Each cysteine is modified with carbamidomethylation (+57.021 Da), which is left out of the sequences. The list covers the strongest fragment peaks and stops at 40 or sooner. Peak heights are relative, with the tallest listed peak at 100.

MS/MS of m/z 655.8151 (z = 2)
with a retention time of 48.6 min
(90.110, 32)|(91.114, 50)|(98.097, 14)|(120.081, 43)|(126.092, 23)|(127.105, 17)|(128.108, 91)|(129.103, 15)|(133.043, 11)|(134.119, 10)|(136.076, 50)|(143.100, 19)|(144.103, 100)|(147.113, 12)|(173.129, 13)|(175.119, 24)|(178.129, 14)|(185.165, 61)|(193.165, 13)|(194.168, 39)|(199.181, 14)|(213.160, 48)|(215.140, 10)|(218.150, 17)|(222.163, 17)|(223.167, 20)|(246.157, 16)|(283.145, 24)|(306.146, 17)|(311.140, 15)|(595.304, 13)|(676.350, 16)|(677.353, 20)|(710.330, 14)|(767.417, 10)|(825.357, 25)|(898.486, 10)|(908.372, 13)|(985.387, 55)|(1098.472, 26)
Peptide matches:
1. VLICDDAAFMR (confidence 99%)
Modifications: only the fixed ones; Mass error: -0.2 ppm; Order not shown by the fragments: V1-L2, A7-M10
Fragment annotation: {"120.08": "imm F", "133.04": "imm C(cam)", "175.12": "y1", "185.17": "a2", "213.16": "b2", "595.30": "y5", "710.33": "y6", "825.36": "y7", "985.39": "y8", "1098.47": "y9"}

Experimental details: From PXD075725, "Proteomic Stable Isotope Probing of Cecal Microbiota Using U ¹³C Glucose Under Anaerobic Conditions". Cleaved with trypsin. Run on Orbitrap Fusion Lumos, fragmented with HCD.